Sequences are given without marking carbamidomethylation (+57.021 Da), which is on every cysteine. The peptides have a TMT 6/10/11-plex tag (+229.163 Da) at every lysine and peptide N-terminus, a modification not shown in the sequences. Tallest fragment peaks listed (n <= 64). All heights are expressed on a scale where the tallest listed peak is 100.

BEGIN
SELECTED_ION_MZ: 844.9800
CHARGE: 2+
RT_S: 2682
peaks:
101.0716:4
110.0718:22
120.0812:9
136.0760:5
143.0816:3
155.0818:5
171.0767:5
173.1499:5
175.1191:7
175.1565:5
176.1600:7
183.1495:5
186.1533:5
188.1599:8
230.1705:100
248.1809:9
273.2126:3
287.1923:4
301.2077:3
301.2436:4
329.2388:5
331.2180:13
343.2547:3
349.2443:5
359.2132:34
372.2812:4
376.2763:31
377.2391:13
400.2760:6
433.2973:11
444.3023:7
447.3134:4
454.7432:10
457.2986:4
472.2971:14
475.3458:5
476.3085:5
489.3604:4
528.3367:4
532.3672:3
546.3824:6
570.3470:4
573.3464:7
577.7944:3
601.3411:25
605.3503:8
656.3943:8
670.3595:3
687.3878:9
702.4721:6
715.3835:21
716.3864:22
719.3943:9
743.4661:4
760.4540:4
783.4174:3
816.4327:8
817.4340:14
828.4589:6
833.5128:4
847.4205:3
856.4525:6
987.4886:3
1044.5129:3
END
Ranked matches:
  FVENHMGVAVK [90%]
Mods: only the fixed ones
Theoretical neutral mass: 1687.9485 Da
Share of listed intensity explained: 41%
Bond coverage: 10 of 10
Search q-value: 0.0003
From protein: Adenylosuccinate synthetase isozyme 1 (Adss1, P28650)
Position in protein: 432-442
Species: Mus musculus
Residues the ladder does not order: none
Assigned peaks: cleaved tag at 230.1705 | y1 at 376.2763 | imm(H) at 110.0718 | b1 at 377.2391 | imm(F) at 120.0812 | b4 at 719.3943 | b3 at 605.3503 | y3 at 546.3824 | b5 at 856.4525 | y5 at 702.4721 | a5 at 828.4589 | b2 at 476.3085 | a1 at 349.2443 | y2 at 475.3458 | y6 at 833.5128 | b7 at 1044.5129 | b6 at 987.4886

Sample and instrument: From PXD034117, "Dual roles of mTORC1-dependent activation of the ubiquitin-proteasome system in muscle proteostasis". The sample comes from Mus musculus. Conditions of this sample: material: skeletal muscle. Digestion protease: trypsin. Tandem mass spectra were obtained on Q Exactive HF.